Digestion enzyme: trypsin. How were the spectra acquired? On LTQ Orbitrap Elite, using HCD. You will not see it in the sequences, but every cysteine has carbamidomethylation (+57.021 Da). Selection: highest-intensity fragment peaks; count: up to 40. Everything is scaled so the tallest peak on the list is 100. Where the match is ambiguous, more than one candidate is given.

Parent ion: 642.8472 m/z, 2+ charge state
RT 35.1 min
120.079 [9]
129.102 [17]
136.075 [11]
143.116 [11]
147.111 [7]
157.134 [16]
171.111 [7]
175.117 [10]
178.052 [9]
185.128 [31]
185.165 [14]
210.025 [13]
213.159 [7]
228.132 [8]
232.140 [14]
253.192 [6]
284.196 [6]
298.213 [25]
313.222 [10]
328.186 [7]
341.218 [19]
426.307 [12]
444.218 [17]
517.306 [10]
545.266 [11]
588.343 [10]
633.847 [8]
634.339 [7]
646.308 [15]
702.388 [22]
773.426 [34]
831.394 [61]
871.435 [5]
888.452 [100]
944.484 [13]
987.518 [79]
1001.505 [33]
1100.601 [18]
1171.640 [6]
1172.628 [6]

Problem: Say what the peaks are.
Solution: 175.117: y1, 232.140: y2, 444.218: y4, 545.266: y5, 646.308: y6, 831.394: y8, 944.484: y9, 1001.505: y10, 171.111: b2, 284.196: b3, 341.218: b4, 143.116: a2, 313.222: a4, 633.847: parent-H2O++, 634.339: parent-NH3++, 228.132: internal-GIG

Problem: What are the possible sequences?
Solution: LGIGLGQTTPDGR
Match confidence: 99%